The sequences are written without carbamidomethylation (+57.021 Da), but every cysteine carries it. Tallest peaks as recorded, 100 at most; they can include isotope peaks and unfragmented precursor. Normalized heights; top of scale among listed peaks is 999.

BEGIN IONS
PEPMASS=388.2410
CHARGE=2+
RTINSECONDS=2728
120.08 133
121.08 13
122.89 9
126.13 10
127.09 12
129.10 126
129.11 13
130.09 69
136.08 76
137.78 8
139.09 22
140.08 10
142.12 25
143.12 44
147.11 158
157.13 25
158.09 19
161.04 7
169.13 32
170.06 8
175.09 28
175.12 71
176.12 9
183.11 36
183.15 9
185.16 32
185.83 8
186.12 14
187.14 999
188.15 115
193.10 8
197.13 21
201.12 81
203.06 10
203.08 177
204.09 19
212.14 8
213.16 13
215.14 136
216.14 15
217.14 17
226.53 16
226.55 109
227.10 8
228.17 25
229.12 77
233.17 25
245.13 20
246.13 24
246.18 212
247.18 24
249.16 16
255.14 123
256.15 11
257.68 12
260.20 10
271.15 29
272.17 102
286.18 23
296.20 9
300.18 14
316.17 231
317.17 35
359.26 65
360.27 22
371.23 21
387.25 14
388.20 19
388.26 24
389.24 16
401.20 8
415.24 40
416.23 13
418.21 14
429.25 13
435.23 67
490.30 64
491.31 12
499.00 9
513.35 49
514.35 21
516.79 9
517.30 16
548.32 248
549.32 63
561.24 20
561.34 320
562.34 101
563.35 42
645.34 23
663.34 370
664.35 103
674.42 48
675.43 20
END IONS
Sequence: TLAMIVK
Confidence: 99%
PTMs: none | Theoretical neutral mass: 774.4673 Da | Precursor mass error: +0.1 ppm | Protein: Methionine--tRNA ligase (metG, H9UC66)
Ion assignments: 129.10 y1-H2O, 130.09 y1-NH3, 147.11 y1, 175.09 AM-CO internal, 185.16 IV-CO internal, 187.14 a2, 188.15 a2 M+1, 197.13 b2-H2O, 203.08 AM internal, 204.09 AM internal M+1, 213.16 IV internal, 215.14 b2, 216.14 b2 M+1, 217.14 MI-CO internal, 228.17 y2-H2O, 245.13 MI internal, 246.18 y2, 247.18 y2 M+1, 286.18 b3, 316.17 LAM internal, 317.17 LAM internal M+1, 359.26 y3, 360.27 y3 M+1, 415.24 AMIV internal, 429.25 LAMI internal, 490.30 y4, 491.31 y4 M+1, 561.34 y5, 562.34 y5 M+1, 563.35 y5 M+2, 674.42 y6, 675.43 y6 M+1

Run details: Sample: Fervidobacterium pennivorans DSM 9078. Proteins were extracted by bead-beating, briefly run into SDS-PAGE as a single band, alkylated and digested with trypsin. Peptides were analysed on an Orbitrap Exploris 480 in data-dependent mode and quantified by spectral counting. Digestion was done with trypsin. Run on Orbitrap Exploris 480.